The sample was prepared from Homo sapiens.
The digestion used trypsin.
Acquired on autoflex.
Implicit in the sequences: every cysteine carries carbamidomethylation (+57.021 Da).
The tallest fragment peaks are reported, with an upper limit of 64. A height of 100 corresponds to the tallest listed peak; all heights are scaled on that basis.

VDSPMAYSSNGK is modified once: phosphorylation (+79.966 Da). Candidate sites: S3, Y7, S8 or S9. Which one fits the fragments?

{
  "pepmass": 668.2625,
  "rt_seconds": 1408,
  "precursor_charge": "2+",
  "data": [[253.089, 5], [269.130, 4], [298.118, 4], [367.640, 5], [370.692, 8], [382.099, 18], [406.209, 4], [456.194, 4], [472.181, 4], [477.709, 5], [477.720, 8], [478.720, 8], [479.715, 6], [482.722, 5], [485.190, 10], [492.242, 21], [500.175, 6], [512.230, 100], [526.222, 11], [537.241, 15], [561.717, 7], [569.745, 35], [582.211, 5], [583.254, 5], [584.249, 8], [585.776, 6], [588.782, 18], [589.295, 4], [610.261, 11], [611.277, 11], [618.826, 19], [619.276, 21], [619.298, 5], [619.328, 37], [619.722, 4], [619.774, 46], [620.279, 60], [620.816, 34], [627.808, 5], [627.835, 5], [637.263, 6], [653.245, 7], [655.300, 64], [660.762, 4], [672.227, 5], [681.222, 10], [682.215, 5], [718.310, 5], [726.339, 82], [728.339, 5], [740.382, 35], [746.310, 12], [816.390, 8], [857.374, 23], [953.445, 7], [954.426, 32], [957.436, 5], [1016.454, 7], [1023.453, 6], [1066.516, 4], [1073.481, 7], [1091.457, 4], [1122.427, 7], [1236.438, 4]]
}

The evidence from y6 at 655.300, y7 at 726.339 and y9 at 954.426 fits S3 and not Y7. The observation of y6 at 655.300, y7 at 726.339 and y9 at 954.426 is consistent with S3 and inconsistent with S8. Agreement with y6 at 655.300, y7 at 726.339 and y9 at 954.426 is found for S3 but not for S9. S3 carries the modification: VDS[Phospho]PMAYSSNGK.

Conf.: 0.99
Peak labels: 382.10 is b3, 477.72 is y9²⁺, 492.24 is y5, 512.23 is y10-H3PO4²⁺, 569.75 is y11-H3PO4²⁺, 583.25 is b6-H3PO4, 619.28 is precursor-H3PO4²⁺, 637.26 is int PMAYSS, 655.30 is y6, 681.22 is b6, 726.34 is y7, 746.31 is b7-H3PO4, 857.37 is y8, 954.43 is y9, 1023.45 is y10-H3PO4, 1091.46 is b11-H3PO4, 1236.44 is y11